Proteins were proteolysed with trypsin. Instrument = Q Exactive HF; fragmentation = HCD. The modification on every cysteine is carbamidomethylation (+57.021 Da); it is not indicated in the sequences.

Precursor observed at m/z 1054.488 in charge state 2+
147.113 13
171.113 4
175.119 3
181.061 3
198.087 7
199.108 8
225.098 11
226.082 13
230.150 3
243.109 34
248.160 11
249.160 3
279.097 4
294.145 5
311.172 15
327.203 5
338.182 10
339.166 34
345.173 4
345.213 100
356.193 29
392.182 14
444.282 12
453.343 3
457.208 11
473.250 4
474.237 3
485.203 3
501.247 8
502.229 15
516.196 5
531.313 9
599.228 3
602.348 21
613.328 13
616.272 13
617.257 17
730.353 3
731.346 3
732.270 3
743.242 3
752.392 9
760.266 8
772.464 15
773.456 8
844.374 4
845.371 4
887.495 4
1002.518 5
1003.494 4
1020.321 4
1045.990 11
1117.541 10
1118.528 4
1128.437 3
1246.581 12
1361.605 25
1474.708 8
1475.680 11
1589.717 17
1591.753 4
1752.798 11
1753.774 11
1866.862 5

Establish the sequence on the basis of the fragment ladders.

The precursor at m/z 1054.488 with charge 2+ has a neutral mass of 2106.961 Da.

y series | from C-terminus | start H2O + H+ (19.018):
y1 147.113: +128.095 = K
y2 248.160: +101.047 = T
y3 345.213: +97.053 = P
y4 444.282: +99.069 = V
y5 531.313: +87.031 = S
y6 602.348: +71.035 = A
y8 772.464: +170.116 = a gap consistent with A + V, or G + L/I
y9 887.495: +115.031 = D
y10 1002.518: +115.023 = D
y11 1117.541: +115.023 = D
y12 1246.581: +129.040 = E
y13 1361.605: +115.024 = D
y14 1474.708: +113.103 = L/I
y15 1589.717: +115.009 = D
y16 1752.798: +163.081 = Y
Remaining mass between the last y ion and MH+: 355.17 = a gap, not read here

Starting from a proton (1.007), the b series reads from the N-terminus:
b2 243.109: +242.102 = a gap consistent with N + Q
b3 356.193: +113.084 = L/I

These singly charged ions give only part of the sequence: (242.102 Da)LYDLDEDDD(170.116 Da)ASVPTK. L stands for leucine or isoleucine, which have the same mass.

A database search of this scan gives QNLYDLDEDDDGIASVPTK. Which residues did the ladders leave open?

242.102: QN, 242.102 by calculation
170.116: GI, 170.106 by calculation
Peptide mass: 2106.959 Da (calculated).

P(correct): 99%
Peaks accounted for: 345.21 y3, 339.17 b3-NH3, 243.11 b2, 356.19 b3, 1361.61 y13, 602.35 y6, 1589.72 y15, 617.26 b5-NH3, 502.23 b4-NH3, 772.46 y8, 392.18 internal LYD, 616.27 b5-H2O, 226.08 b2-NH3, 147.11 y1, 1246.58 y12, 444.28 y4, 248.16 y2, 1045.99 precursor-NH3++, 225.10 b2-H2O, 1752.80 y16, 1117.54 y11, 338.18 b3-H2O, 531.31 y5, 1474.71 y14, 501.25 b4-H2O, 199.11 internal PT, 327.20 y3-H2O, 1002.52 y10, 845.37 b7-NH3, 279.10 internal YD, 171.11 internal GI, 844.37 b7-H2O, 887.50 y9, 230.15 y2-H2O